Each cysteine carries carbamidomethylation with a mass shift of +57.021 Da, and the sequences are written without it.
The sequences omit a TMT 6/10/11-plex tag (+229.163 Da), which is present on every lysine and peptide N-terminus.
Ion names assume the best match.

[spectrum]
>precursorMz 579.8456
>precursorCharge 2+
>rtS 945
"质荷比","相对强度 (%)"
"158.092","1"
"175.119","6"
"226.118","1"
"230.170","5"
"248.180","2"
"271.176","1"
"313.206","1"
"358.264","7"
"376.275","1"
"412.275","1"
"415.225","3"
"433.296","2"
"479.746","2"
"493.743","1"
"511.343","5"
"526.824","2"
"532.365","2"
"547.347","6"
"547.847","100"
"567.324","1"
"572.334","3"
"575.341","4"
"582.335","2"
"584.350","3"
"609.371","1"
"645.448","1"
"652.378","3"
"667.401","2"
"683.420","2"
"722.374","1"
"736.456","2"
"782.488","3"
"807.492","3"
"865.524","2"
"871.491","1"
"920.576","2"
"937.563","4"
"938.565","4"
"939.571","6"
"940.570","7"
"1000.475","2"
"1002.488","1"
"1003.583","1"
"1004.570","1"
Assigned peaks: y_1+ (175.119); y_5+ (584.350); y_6+ (683.420); y_7+ (782.488); b_3+ (575.341); b_6+ (871.491); y_1-NH3+ (158.092); y_2-NH3+ (271.176); y_5-NH3+ (567.324); b_2-CH4SO+ (412.275); b_3-CH4SO+ (511.343); b_5-CH4SO+ (736.456); b_6-CH4SO+ (807.492); b_7-CH4SO+ (920.576); a_3+ (547.347); precursor-CH4SO++ (547.847); tag ion (230.170)
Shortlist:
1) M(+15.99)VVPQALR (confidence 90%)
PTMs: oxidation on M1; Calculated mass: 1157.6794 Da; Precursor error: -2.3 ppm; Intensity explained: 69%; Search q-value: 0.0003; Organism: Chaetomium thermophilum; Observed mass: 1157.677 Da; Stretches of unproven order: P4-A6

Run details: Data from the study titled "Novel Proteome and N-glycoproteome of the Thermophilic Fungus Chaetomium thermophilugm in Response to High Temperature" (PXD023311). Species sampled: Thermochaetoides thermophila. The digesting enzyme was trypsin. Fragmentation was carried out by HCD, with Q Exactive Plus as the instrument.